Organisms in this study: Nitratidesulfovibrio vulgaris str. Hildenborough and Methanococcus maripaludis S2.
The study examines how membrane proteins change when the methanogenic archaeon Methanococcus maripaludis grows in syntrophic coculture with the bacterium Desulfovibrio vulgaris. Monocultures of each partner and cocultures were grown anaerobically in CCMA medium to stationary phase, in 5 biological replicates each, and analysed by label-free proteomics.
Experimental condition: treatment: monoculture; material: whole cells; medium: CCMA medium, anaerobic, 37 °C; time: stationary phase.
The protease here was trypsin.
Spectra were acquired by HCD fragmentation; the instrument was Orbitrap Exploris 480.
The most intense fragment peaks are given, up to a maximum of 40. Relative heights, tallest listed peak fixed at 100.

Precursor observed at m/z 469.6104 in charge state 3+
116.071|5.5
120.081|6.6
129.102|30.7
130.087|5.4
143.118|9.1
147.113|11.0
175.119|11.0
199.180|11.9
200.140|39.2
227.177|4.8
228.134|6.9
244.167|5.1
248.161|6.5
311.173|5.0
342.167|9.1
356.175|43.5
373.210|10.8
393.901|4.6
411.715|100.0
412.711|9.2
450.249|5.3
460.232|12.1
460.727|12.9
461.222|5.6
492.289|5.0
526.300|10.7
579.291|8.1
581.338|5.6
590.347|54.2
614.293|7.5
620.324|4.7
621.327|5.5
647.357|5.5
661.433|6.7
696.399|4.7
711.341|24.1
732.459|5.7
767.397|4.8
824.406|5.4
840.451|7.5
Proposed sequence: NIPVNHAVATTK(+14.02)K, 0.35
Precursor neutral mass: 1405.809 Da
Assigned peaks:
mz,ion
147.113,y1 +K
661.433,y6
732.459,y7 +A
492.289,y9(2+) +NH
590.347,y11(2+) +PV
393.901,y11(3+)
228.134,b2 +NI
129.102,y1-H2O
130.087,y1-NH3
581.338,y11-H2O(2+)
450.249,b9-NH3(2+)
200.140,a2
311.173,int(PVN)
373.210,int(VATT)